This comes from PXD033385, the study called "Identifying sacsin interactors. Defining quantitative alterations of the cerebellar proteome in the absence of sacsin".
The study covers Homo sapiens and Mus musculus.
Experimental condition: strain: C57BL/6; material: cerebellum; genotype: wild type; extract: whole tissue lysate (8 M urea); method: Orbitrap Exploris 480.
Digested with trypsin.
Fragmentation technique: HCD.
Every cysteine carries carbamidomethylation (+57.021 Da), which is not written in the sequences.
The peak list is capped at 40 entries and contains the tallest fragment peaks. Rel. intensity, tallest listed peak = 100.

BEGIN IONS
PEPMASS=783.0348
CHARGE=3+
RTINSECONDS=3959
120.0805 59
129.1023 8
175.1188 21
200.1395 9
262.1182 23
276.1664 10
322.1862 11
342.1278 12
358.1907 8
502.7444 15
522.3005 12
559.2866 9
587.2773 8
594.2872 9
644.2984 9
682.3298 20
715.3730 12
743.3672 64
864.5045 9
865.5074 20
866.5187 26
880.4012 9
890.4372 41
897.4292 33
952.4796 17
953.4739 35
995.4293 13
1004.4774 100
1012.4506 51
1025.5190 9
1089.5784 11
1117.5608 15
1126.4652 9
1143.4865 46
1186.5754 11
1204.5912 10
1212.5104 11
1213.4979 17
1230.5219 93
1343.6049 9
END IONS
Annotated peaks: 120.0805 is imm. F, 175.1188 is y1, 262.1182 is FN internal, 322.1862 is y2, 502.7444 is b9++, 522.3005 is y4, 559.2866 is b10++, 587.2773 is b5, 594.2872 is b11-NH3++, 644.2984 is b6, 682.3298 is y5, 715.3730 is a7, 743.3672 is b7, 880.4012 is y7-NH3, 890.4372 is b8, 897.4292 is y7, 995.4293 is y8-NH3, 1004.4774 is b9, 1012.4506 is y8, 1117.5608 is b10, 1126.4652 is y9-NH3, 1143.4865 is y9, 1186.5754 is b11-H2O, 1204.5912 is b11, 1212.5104 is y10-H2O, 1213.4979 is y10-NH3, 1230.5219 is y10, 1343.6049 is y11
Peptide matches:
1. SVREDGVFNISMDNTCSLFR - 90%
PTMs: only the fixed ones
Elemental formula: C98H155N29O34S2
Protein: GMP synthase [glutamine-hydrolyzing] (Gmps, Q3THK7)
Protein's organism: Mus musculus
Measured neutral mass: 2346.083 Da